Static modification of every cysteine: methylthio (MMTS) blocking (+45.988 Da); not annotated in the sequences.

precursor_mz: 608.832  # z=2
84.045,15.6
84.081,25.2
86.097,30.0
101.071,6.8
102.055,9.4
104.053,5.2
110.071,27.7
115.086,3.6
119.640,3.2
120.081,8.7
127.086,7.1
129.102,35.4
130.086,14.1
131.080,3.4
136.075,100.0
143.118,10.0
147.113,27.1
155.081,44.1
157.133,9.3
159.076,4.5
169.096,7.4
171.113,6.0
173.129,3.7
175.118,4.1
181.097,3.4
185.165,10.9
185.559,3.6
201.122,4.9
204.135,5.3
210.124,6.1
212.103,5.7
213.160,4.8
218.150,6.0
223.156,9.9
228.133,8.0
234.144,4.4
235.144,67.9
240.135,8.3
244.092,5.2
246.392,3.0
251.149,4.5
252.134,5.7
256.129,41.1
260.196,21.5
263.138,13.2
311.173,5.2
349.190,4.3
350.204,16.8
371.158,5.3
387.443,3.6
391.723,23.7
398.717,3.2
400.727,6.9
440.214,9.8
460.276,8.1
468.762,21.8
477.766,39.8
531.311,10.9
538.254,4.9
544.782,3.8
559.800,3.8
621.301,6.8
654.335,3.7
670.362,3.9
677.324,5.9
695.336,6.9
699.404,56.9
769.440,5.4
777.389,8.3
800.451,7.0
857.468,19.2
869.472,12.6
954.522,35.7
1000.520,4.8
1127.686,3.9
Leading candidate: VYPGTPAAAELK [0.99]
Chemical formula: C56H89N13O17
Monoisotopic mass: 1215.6499 Da
Intensity explained: 73%
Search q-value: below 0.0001
Protein match: PDZ and LIM domain protein 3 isoform X1 (LOC103517780, A0A1S3DG36)
Residues: 44-55
Organism: Diaphorina citri
Precursor neutral mass: 1215.649 Da
Fragment matches: {"y1": 147.113, "y2": 260.196, "y4": 460.276, "y5": 531.311, "y7": 699.404, "y7(2+)": 350.204, "y8": 800.451, "y8(2+)": 400.727, "y9": 857.468, "y10": 954.522, "y10(2+)": 477.766, "b2": 263.138, "y1-18": 129.102, "y1-17": 130.086, "y8-18(2+)": 391.723, "y10-18(2+)": 468.762, "a2": 235.144, "internal-PG-28": 127.086, "internal-GT-28": 131.080, "internal-PG": 155.081, "internal-GT": 159.076, "internal-PA": 169.096, "internal-PAA": 240.135, "internal-PGT": 256.129, "internal-PAAA": 311.173, "internal-PAAAE": 440.214, "E-18 immonium": 84.045, "K-17 immonium": 84.081, "L/I immonium": 86.097, "E immonium": 102.055, "Y immonium": 136.075}

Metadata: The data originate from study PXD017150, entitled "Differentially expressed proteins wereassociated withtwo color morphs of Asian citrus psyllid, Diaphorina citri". Sample origin: Diaphorina citri. Proteolysis: trypsin. Instrument used: Q Exactive.